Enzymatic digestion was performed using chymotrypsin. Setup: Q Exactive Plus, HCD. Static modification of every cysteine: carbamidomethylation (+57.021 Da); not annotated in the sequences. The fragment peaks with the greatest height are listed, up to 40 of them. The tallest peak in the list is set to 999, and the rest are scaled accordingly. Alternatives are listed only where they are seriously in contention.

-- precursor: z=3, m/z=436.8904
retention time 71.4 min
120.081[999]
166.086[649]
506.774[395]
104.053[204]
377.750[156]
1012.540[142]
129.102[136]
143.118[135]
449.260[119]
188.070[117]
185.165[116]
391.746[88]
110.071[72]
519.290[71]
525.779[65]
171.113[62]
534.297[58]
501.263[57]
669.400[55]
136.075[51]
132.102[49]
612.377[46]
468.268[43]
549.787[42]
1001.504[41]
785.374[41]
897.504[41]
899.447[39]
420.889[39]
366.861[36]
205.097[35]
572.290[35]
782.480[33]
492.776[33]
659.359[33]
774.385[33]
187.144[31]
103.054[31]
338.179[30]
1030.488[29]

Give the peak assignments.
y1 +F: 166.086
b5: 612.377
b6 +G: 669.400
b7 +I: 782.480
b7++: 391.746
b8 +D: 897.504
b8++: 449.260
b9 +D: 1012.540
b9++: 506.774
b10++ +M: 572.290
internal GI-CO: 143.118
internal GI: 171.113
imm M: 104.053
imm F: 120.081

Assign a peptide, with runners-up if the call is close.
VKREVGIDDMF 0.99

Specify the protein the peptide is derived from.
Sodium channel protein type 1 subunit alpha (SCN1A, P35498), residues 1695 to 1705 (other genes whose proteins hold it: 1).

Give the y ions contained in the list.
y1.

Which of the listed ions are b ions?
b5, b6, b7, b8, b9 and b10.

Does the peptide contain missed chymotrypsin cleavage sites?
No site was missed.